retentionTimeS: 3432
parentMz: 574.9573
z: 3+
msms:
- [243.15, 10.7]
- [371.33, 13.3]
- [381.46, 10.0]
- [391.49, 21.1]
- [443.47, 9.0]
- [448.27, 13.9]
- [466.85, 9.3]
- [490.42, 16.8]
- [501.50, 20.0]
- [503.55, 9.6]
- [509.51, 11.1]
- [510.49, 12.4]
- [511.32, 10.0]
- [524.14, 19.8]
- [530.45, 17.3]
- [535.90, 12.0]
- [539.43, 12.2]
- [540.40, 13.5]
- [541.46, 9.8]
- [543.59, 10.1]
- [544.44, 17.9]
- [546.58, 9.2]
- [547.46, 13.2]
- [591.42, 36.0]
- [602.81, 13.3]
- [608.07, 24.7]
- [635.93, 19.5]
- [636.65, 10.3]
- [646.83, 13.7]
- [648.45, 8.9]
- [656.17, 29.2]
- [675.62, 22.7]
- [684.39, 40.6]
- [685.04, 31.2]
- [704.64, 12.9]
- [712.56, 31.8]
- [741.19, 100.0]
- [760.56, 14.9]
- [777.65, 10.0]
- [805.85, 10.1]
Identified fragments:
mz,ion
391.49,y3
490.42,y4
591.42,y5
704.64,y6
635.93,y10++
684.39,y11++
741.19,y12++
805.85,y13++
243.15,b2
510.49,b8++
Proposed sequence: LELPH[Carbamidomethyl]ENELTVSER
Estimated confidence: speculative
Close rivals: LELPHE[Carbamidomethyl]NELTVSER [speculative]; LELPHENE[Carbamidomethyl]LTVSER [speculative]

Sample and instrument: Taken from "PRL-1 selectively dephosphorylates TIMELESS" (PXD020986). Organism: Drosophila melanogaster. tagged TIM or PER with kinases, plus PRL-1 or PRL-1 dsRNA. Experimental condition: strain: S2; material: cells, immunoprecipitated gel band. Proteolysis: trypsin. Tandem mass spectra were obtained on LTQ Orbitrap Elite by means of CID fragmentation. Fragments were measured at unit resolution, so match them within 0.5 m/z.